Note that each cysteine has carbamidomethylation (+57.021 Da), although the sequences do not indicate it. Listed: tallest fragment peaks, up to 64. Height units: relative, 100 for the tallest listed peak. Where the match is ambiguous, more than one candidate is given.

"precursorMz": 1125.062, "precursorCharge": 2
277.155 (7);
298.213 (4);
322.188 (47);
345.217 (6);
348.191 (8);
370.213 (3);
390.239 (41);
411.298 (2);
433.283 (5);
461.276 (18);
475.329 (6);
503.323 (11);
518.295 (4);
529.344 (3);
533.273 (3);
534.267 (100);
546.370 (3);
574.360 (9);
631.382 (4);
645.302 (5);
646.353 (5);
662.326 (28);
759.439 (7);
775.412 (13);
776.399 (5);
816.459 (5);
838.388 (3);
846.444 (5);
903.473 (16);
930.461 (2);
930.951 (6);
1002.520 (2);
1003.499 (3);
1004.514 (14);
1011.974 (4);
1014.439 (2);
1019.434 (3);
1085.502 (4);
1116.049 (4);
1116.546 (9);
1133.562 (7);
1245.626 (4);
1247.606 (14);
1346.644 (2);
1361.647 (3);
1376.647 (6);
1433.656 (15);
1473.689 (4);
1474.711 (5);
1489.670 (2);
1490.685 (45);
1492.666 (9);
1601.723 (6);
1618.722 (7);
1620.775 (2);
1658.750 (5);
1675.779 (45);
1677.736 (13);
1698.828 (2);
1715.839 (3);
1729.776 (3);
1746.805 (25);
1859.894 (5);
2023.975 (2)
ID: LIYLAGQGGENETGALQPDFR (confident)
Theoretical neutral mass: 2248.1124 Da
Intensity explained: 85%
Bonds covered: 17 of 20
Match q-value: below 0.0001
Source protein: Endoribonuclease L-PSP family protein (MXAN_1692, Q1DBM9)
Neutral mass: 2248.109 Da
Peak labels:
277.155 (7) "int(IY)";
298.213 (4) "n/a";
322.188 (47) "y2";
345.217 (6) "n/a";
348.191 (8) "int(YLA)";
370.213 (3) "n/a";
390.239 (41) "b3";
411.298 (2) "n/a";
433.283 (5) "n/a";
461.276 (18) "int(IYLA)";
475.329 (6) "a4";
503.323 (11) "b4";
518.295 (4) "n/a";
529.344 (3) "n/a";
533.273 (3) "n/a";
534.267 (100) "y4";
546.370 (3) "n/a";
574.360 (9) "b5";
631.382 (4) "b6";
645.302 (5) "y5-NH3";
646.353 (5) "n/a";
662.326 (28) "y5";
759.439 (7) "b7";
775.412 (13) "y6";
776.399 (5) "n/a";
816.459 (5) "b8";
838.388 (3) "y16(2+)";
846.444 (5) "y7";
903.473 (16) "y8";
930.461 (2) "y18(2+)";
930.951 (6) "n/a";
1002.520 (2) "b10";
1003.499 (3) "n/a";
1004.514 (14) "y9";
1011.974 (4) "y19(2+)";
1014.439 (2) "n/a";
1019.434 (3) "n/a";
1085.502 (4) "n/a";
1116.049 (4) "p-H2O(2+)";
1116.546 (9) "p-H2O(2+)+i";
1133.562 (7) "y10";
1245.626 (4) "b12";
1247.606 (14) "y11";
1346.644 (2) "b13";
1361.647 (3) "n/a";
1376.647 (6) "y12";
1433.656 (15) "y13";
1473.689 (4) "n/a";
1474.711 (5) "b15";
1489.670 (2) "n/a";
1490.685 (45) "y14";
1492.666 (9) "n/a";
1601.723 (6) "y15-NH3";
1618.722 (7) "y15";
1620.775 (2) "n/a";
1658.750 (5) "y16-NH3";
1675.779 (45) "y16";
1677.736 (13) "n/a";
1698.828 (2) "b17-NH3";
1715.839 (3) "b17";
1729.776 (3) "y17-NH3";
1746.805 (25) "y17";
1859.894 (5) "y18";
2023.975 (2) "n/a"

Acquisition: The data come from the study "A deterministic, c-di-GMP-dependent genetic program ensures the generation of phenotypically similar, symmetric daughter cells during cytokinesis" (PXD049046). The sample was prepared from Myxococcus xanthus. Sample details: material: cells; treatment: biotin 100 µM and cephalexin 35 µg/ml; time: 4 h; medium: 1% CTT liquid medium; extract: streptavidin enrichment of biotinylated proteins, on-bead tryptic digest. Proteolysis: trypsin. Which instrument and fragmentation? Orbitrap Exploris 480 and HCD.